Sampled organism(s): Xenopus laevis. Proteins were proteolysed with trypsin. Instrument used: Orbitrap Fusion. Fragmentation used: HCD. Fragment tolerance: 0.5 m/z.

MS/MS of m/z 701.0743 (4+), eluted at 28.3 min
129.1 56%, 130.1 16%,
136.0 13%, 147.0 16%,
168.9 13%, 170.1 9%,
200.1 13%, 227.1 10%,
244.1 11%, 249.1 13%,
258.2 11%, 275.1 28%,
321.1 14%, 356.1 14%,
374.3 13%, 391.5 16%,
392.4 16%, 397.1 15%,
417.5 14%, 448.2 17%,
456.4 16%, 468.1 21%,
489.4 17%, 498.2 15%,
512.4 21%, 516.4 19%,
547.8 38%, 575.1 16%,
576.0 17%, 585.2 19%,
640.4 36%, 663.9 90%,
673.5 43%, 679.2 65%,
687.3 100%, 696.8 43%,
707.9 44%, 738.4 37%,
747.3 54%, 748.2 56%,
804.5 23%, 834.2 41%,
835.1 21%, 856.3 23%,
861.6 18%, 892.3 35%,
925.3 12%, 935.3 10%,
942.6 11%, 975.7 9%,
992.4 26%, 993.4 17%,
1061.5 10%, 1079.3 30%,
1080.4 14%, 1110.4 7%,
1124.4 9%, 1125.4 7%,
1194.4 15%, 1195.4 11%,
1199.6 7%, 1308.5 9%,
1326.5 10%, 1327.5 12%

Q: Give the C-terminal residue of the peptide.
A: Lysine, written K.

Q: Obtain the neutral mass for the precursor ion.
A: That works out to 2800.268 Da: (m/z − 1.00728) × 4.

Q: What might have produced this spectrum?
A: KDAGEFAHHDFAPALDSGTSEEDRAK 99%

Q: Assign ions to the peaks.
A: 147.0 is y1, 747.3 is y6, 834.2 is y7, 935.3 is y8, 468.1 is y8(2+), 992.4 is y9, 1079.3 is y10, 1194.4 is y11, 738.4 is y14(2+), 516.4 is y15(3+), 244.1 is b2, 856.3 is b8, 1326.5 is b12, 663.9 is b12(2+), 748.2 is b14(2+), 804.5 is b15(2+), 575.1 is b16(3+), 129.1 is y1-18, 200.1 is y2-18, 356.1 is y3-18, 1061.5 is y10-18, 227.1 is b2-17, 1308.5 is b12-18, 374.3 is y3 or y6(2+), 696.8 is prec-18(4+), 835.1 is y7+i, 1080.4 is y10+i, 1195.4 is y11+i

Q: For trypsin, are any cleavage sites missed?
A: 2 altogether: after K1 and R24.